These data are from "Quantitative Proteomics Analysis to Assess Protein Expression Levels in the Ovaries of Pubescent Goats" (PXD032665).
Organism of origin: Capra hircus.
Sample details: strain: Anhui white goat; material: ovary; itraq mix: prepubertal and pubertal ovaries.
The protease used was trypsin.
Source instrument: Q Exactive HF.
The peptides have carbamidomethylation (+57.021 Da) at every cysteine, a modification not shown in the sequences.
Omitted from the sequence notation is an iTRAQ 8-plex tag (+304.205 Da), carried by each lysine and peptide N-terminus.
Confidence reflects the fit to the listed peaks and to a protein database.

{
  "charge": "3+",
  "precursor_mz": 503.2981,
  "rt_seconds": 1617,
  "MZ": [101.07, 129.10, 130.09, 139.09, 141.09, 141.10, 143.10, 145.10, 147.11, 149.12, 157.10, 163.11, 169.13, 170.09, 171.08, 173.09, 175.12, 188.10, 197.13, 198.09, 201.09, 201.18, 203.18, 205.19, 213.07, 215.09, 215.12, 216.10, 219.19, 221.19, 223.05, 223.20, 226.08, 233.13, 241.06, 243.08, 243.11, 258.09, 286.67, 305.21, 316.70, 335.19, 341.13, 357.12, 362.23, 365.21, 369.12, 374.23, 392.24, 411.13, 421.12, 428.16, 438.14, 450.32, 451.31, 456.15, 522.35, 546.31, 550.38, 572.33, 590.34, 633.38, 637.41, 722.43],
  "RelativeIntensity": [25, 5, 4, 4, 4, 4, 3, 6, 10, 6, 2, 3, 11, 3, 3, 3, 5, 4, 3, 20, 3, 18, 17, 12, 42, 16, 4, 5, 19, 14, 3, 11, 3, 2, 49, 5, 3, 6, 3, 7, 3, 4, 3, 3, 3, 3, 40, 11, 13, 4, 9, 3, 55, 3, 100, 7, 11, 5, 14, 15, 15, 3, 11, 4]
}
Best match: SPTPVAEAK (probable, 95%)
Molecular formula: C53[13C]14H114N16[15N]2O20
Theoretical neutral mass: 1506.8867 Da
Precursor error: -9.4 ppm
Explained intensity: 23%
Cleavages seen: 5 of 8
From protein: Microtubule associated protein 1B (MAP1B, A0A452EI94)
Position in protein: 742-750
Taxon: Capra hircus
Order not fixed by the main ion series: P2-T3, P4-V5, A6-E7
Peak labels:
y1: 451.31
y2: 522.35
y4: 722.43
b1: 392.24
b3: 590.34
y3-H2O: 633.38
b3-H2O: 572.33